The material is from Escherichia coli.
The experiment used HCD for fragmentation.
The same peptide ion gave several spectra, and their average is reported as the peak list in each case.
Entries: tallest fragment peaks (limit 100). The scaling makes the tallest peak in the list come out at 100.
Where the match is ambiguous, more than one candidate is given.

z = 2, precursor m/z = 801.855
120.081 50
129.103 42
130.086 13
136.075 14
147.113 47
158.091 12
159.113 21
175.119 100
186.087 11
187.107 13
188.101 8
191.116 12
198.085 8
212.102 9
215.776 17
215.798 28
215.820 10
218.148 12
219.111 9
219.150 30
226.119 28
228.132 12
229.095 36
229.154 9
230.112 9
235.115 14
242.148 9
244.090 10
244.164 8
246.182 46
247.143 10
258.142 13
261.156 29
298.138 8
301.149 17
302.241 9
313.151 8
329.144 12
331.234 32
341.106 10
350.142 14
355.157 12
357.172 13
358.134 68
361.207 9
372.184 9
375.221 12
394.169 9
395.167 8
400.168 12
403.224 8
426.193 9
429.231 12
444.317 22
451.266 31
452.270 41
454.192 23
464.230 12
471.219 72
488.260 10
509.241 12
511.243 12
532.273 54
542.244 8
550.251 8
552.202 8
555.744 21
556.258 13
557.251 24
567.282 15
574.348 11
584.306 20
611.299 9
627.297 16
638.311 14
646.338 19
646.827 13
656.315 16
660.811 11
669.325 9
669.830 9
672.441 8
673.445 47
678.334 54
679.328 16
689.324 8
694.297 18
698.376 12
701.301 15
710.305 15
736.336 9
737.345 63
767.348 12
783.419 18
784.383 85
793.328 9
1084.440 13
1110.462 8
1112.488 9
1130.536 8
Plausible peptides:
1. SVNAFDASNADSYNK 0.90
PTMs: none
Elemental formula: C67H99N19O27
Calculated mass: 1601.6958 Da
Backbone bonds with an ion: 7 of 14
Fragment annotation:
| m/z | ion |
|---|---|
| 120.08 | imm(F) |
| 129.10 | y1-18 |
| 130.09 | y1-17 |
| 136.08 | imm(Y) |
| 147.11 | y1 |
| 159.11 | a2 |
| 187.11 | b2 |
| 261.16 | y2 |
| 301.15 | b3 |
| 355.16 | b4-17 |
| 372.18 | b4 |
| 511.24 | y4 |
| 679.33 | y6-18 |
| 793.33 | precursor-17(2+) |
| 1084.44 | y10 |